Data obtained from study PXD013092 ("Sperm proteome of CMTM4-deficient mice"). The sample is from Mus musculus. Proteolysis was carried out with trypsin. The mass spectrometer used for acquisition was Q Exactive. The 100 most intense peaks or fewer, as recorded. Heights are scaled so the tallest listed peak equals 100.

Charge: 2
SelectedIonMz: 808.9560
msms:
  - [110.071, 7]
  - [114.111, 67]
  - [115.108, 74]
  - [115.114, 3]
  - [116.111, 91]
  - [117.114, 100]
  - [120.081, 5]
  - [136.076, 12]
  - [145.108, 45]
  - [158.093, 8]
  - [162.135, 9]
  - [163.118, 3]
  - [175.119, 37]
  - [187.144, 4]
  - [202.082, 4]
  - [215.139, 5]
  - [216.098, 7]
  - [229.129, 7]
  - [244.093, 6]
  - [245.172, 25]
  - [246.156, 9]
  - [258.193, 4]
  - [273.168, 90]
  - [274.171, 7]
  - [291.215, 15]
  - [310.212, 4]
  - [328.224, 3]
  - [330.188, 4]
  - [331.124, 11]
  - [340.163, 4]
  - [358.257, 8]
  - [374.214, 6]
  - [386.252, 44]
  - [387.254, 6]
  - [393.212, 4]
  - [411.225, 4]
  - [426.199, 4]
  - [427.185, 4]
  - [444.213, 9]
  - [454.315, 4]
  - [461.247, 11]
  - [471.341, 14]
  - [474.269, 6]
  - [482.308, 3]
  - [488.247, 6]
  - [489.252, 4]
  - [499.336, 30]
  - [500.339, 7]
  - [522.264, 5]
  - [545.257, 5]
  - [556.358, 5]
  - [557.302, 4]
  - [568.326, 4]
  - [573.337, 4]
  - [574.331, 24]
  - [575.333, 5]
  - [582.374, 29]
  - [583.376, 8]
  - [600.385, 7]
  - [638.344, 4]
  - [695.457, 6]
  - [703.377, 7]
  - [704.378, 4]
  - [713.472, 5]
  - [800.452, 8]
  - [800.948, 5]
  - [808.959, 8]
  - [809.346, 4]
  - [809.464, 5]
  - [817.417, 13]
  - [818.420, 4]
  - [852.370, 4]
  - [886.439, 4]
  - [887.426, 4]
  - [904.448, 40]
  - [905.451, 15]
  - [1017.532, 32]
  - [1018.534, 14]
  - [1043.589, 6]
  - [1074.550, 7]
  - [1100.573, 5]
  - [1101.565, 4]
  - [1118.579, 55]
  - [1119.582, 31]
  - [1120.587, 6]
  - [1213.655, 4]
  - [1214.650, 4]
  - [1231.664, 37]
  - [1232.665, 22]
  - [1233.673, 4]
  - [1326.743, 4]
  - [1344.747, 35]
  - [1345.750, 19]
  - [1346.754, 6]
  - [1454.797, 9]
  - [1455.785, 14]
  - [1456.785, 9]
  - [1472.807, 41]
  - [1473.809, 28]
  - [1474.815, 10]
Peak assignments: y1 +R = 175.119, y2 +A = 246.156, y3 +Q = 374.214, y4 +S = 461.247, y5 +L = 574.331, y6 +E = 703.377, y7 +N = 817.417, y8 +S = 904.448, y9 +L = 1017.532, y10 +T = 1118.579, y11 +L = 1231.664, y12 +L = 1344.747, b1 +[iTRAQ4plex]-Q = 273.168, b2 +L = 386.252, b3 +L = 499.336, b4 +T = 600.385, b5 +L = 713.472, b8 +SNE = 1043.589, y1-NH3 = 158.093, y2-NH3 = 229.129, y5-NH3 = 557.302, y8-H2O = 886.439, y8-NH3 = 887.426, y10-H2O = 1100.573, y11-H2O = 1213.655, y12-H2O = 1326.743, b3-NH3 = 482.308, b4-H2O = 582.374, b5-H2O = 695.457, a1 = 245.172, a2 = 358.257, a3 = 471.341, precursor-NH3 2+ = 800.452, precursor 2+ = 808.959, LT-CO internal = 187.144, SN internal = 202.082, LT internal = 215.139, SQ internal = 216.098, NE internal = 244.093, LLT-H2O internal = 310.212, LLT internal = 328.224, SNE internal = 331.124, whole tag = 145.108, tag reporter = 114.111, tag reporter = 115.108, tag reporter = 115.114, tag reporter = 116.111, tag reporter = 117.114, b1 13C = 274.171, b2 13C = 387.254, b3 13C = 500.339, y5 13C = 575.333, b4-H2O 13C = 583.376, y6 13C = 704.378, precursor-NH3 2+ 13C = 800.948, precursor 2+ 13C = 809.464, y7 13C = 818.420, y8 13C = 905.451, y9 13C = 1018.534, y10 13C = 1119.582, y10 13C2 = 1120.587, y11-H2O 13C = 1214.650, y11 13C = 1232.665, y11 13C2 = 1233.673, y12 13C = 1345.750, y12 13C2 = 1346.754
Candidates, best first:
* [iTRAQ4plex]-QLLTLSNELSQAR 99%
Molecular formula: C66[13C]3H121N20[15N]O23
Monoisotopic mass: 1615.9015 Da
Intensity explained: 82%
Bond coverage: 12 of 12
Organism: Mus musculus
Stretches of unproven order: none